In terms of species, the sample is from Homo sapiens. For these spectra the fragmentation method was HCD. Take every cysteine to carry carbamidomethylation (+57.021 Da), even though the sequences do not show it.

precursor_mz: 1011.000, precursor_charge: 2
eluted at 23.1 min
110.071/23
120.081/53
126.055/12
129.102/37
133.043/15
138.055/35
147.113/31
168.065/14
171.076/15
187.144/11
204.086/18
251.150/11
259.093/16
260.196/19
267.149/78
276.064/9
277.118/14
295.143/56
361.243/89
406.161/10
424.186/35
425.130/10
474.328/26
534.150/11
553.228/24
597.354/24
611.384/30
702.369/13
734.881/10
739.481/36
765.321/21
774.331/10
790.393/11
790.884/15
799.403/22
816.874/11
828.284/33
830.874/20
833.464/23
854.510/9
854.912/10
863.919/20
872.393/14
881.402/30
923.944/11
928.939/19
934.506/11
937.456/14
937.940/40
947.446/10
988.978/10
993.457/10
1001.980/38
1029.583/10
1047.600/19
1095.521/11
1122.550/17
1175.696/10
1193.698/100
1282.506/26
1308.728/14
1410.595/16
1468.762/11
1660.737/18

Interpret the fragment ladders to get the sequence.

The precursor sits at m/z 1011.000 with charge 2+, so the neutral mass is 2019.985 Da.

For the y series, read from the C-terminus and start from water plus a proton (19.018):
y1 147.113: +128.095 = K
y2 260.196: +113.083 = L/I
y3 361.243: +101.047 = T
y4 474.328: +113.085 = L/I
y5 611.384: +137.056 = H
y6 739.481: +128.097 = K
y7 854.510: +115.029 = D
y ion 1193.698: +339.188 = an unresolved gap
y ion 1308.728: +115.030 = D
y ion 1468.762: +160.034 = C(+57.02)
Difference between MH+ and the last y ion: 552.23 = an unresolved gap

Start at 1.007 (a proton) and follow the b series from the N-terminus:
b2 295.143: +294.136 = a gap consistent with F + F
b3 424.186: +129.043 = E
b4 553.228: +129.042 = E
b6 828.284: +275.056 = a mass that would fit C(+57.02) + D
b ion 1282.506: +454.222 = an unresolved gap
b ion 1410.595: +128.089 = K
b ion 1660.737: +250.142 = a mass that would fit H + L/I
End of the b ladder to MH+ - H2O: 342.25 = an unresolved gap

Together the steps give [294.136]EECD[339.188]DKHLTLK, with each open stretch written as its mass. L is written for L/I.

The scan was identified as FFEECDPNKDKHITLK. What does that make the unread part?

294.136 Da is FF, whose residues add up to 294.137.
339.188 Da is PNK, whose residues add up to 339.191.
Whole peptide: calculated 2019.972 Da, measured 2019.985.

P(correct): 0.90
Peak annotations: {"imm(H)": 110.07, "imm(F)": 120.08, "y1-18": 129.10, "imm(C(cam))": 133.04, "y1": 147.11, "int. HI": 251.15, "int. EE": 259.09, "y2": 260.20, "a2": 267.15, "int. CD": 276.06, "int. FE": 277.12, "b2": 295.14, "y3": 361.24, "int. FEE": 406.16, "b3": 424.19, "y4": 474.33, "int. EECD": 534.15, "b4": 553.23, "y10^2+": 597.35, "y5": 611.38, "y12^2+": 734.88, "y6": 739.48, "b12-18^2+": 765.32, "b12^2+": 774.33, "y13-18^2+": 790.39, "y13-17^2+": 790.88, "y13^2+": 799.40, "b6": 828.28, "b13^2+": 830.87, "y7": 854.51, "y14-18^2+": 854.91, "y14^2+": 863.92, "b14-18^2+": 872.39, "b14^2+": 881.40, "b15-18^2+": 928.94, "y15^2+": 937.46, "b15^2+": 937.94, "parent-18^2+": 1001.98, "y10-18": 1175.70, "y10": 1193.70, "b10": 1282.51, "y11": 1308.73, "b11": 1410.60, "y12": 1468.76, "b13": 1660.74}